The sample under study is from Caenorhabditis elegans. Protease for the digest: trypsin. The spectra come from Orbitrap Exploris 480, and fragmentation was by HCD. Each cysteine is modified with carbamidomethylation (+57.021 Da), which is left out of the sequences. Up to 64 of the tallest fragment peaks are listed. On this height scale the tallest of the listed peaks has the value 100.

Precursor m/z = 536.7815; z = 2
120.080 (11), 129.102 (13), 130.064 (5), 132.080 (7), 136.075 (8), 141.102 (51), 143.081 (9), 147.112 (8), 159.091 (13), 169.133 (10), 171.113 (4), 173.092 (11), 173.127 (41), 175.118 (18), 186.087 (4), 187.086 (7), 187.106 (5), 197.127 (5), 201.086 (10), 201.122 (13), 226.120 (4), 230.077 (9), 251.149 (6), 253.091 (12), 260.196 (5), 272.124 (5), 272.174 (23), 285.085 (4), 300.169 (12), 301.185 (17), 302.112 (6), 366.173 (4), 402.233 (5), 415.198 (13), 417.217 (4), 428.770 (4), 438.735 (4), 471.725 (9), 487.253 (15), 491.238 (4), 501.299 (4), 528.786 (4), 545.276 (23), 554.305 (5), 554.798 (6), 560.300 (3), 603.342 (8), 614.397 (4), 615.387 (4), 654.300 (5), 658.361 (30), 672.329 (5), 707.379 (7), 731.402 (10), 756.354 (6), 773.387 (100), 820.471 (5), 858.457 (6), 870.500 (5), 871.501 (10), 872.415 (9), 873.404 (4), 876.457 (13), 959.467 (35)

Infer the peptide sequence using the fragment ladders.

Precursor at m/z 536.7815 and 2+, hence neutral mass 1071.548 Da.

We read the y series from the C-terminus, starting from water plus a proton (19.018):
y1 175.118: +156.100 = R
y3 417.217: +242.099 = a gap that may be N + Q (this step gives no order)
y4 545.276: +128.059 = Q
y5 658.361: +113.085 = L/I
y6 773.387: +115.026 = D
y7 959.467: +186.080 = W
Delta mass, final y ion to intact peptide (MH+): 113.09 = L/I

We read the b series from the N-terminus, starting from a proton (1.007):
b2 300.169: +299.162 = a gap that may be L/I + W (this step gives no order)
b3 415.198: +115.029 = D

Partial sequence: LWDLQ<242.099>R. Read L as L or I.

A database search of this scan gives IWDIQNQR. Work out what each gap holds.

NQ accounts for the 242.099 gap (calc. 242.102).
Peptide mass: 1071.546 Da (calculated).

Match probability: 99%
Assigned peaks:
- 159.091: imm(W)
- 175.118: y_1
- 272.174: a_2
- 300.169: b_2
- 415.198: b_3
- 417.217: y_3
- 471.725: y_7-NH3++
- 545.276: y_4
- 658.361: y_5
- 756.354: y_6-NH3
- 773.387: y_6
- 959.467: y_7